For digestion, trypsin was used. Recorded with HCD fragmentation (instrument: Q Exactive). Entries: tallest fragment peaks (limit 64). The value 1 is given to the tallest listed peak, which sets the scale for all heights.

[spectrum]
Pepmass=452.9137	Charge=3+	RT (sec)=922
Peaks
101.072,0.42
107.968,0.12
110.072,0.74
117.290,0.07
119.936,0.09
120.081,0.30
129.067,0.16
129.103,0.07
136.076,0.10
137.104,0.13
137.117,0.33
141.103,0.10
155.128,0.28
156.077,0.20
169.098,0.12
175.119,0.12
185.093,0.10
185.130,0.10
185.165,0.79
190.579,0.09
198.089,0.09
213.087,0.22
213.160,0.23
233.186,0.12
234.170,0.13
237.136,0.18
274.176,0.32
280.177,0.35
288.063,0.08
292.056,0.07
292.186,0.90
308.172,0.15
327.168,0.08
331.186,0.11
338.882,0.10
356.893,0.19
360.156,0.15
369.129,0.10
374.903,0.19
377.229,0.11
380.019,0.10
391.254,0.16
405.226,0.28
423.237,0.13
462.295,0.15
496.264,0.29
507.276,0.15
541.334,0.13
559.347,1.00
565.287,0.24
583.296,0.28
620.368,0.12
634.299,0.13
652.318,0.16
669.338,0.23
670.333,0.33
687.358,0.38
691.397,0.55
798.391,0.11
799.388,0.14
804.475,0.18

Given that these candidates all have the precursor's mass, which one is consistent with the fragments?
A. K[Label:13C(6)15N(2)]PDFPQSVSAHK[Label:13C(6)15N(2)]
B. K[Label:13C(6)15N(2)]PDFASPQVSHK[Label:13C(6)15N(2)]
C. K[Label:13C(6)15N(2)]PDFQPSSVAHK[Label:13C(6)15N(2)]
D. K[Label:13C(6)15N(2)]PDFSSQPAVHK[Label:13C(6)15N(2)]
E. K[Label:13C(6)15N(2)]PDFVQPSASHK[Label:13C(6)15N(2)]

D
Totals of matched b and y ions: 4 for A, 4 for B, 5 for C, 11 for D and 4 for E.

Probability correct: 0.99
Peaks accounted for: y1 (155.128), y2 (292.186), y3 (391.254), y4 (462.295), y5 (559.347), y5++ (280.177), b2 (234.170), b4 (496.264), b5 (583.296), b6 (670.333), b7 (798.391), y1-H2O (137.117), y2-H2O (274.176), b3-H2O (331.186), b5-H2O (565.287), b6-H2O (652.318), PA-CO internal (141.103), PA internal (169.098), PD-CO internal (185.093), PD internal (213.087), VH internal (237.136), AVH internal (308.172), PDF internal (360.156), PAVH internal (405.226), imm(Q) (101.072), imm(H) (110.072), imm(F) (120.081)